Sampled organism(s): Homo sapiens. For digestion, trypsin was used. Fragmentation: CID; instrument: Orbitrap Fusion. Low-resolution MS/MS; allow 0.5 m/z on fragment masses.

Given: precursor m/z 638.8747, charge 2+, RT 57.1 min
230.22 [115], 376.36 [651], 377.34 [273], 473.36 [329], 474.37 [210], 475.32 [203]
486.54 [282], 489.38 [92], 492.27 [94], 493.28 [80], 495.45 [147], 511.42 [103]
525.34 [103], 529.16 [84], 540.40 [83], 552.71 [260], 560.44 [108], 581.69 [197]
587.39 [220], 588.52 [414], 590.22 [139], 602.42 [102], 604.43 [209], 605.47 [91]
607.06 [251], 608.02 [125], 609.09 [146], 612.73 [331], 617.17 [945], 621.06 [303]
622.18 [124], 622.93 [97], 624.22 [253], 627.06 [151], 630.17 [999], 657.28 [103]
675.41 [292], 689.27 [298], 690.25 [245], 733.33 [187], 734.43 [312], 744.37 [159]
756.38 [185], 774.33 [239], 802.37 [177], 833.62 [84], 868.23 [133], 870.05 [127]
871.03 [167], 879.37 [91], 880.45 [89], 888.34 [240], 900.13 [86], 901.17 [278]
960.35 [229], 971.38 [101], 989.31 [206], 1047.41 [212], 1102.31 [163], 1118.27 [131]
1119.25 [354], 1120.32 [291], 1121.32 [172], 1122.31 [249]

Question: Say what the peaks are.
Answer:
y5: 602.42
y6 +S: 689.27
y7 +I: 802.37
y9 +GT: 960.35
b4: 588.52
b5 +S: 675.41
b6 +V: 774.33
b7 +N: 888.34
b8 +T: 989.31
b5-H2O: 657.28
b6-H2O: 756.38
b8-H2O: 971.38
parent-H2O++: 630.17

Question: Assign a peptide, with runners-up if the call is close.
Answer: [+229.1629]-SGTISVNTLR
Reliability: 99%